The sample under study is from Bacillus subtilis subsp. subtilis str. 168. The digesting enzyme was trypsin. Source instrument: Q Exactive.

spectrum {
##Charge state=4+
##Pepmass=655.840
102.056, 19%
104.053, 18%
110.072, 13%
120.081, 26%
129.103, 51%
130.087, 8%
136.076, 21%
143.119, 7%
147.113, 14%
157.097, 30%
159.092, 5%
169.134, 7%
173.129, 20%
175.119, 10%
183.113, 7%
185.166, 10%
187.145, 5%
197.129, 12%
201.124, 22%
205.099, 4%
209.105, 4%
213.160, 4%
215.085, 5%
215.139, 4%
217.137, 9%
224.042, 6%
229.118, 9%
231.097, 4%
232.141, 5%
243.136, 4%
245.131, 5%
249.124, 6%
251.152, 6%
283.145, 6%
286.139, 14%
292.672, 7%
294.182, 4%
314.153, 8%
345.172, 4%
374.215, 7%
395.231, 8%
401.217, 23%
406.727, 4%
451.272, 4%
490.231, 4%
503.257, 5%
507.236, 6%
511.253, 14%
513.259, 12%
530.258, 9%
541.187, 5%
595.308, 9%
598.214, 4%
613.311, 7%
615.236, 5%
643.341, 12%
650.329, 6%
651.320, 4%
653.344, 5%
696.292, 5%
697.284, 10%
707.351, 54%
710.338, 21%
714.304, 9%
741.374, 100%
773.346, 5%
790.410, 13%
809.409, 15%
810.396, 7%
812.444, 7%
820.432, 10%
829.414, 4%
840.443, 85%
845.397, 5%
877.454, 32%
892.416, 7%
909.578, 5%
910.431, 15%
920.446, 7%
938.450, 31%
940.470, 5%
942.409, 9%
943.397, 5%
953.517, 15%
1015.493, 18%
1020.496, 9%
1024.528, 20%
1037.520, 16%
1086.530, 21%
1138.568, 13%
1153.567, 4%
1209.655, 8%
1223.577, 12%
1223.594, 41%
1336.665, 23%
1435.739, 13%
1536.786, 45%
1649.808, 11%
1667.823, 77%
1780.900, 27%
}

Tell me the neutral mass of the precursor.
Multiplying (m/z − 1.00728) by 4 gives a neutral mass of 2619.331 Da.

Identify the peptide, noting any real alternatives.
  MGRPAVEVIMTVLHAGGKFDGSGYK - 99%

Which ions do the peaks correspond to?
102.056 Imm-E | 104.053 Imm-M | 110.072 Imm-H | 120.081 Imm-F | 129.103 y1-H2O | 130.087 y1-NH3 | 136.076 Imm-Y | 147.113 y1 | 173.129 int(TV-CO) | 183.113 int(TV-H2O) | 185.166 int(VI-CO) | 201.124 int(TV) | 209.105 int(HA) | 213.160 int(VI) | 217.137 int(IM-CO) | 229.118 int(VE) | 245.131 int(IM) | 251.152 int(LH) | 345.172 b3 | 511.253 y5 | 513.259 b5 | 595.308 b6-NH3 | 741.374 b7 | 773.346 y7 | 812.444 a8 | 840.443 b8 | 953.517 b9 | 1015.493 y10 | 1086.530 y11 | 1223.577 y12 | 1336.665 y13 | 1435.739 y14 | 1536.786 y15 | 1649.808 y16-H2O | 1667.823 y16 | 1780.900 y17

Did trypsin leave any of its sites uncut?
The peptide has 1, after K18.

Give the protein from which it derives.
DNA gyrase subunit B (gyrB, P05652), residues 88 to 112.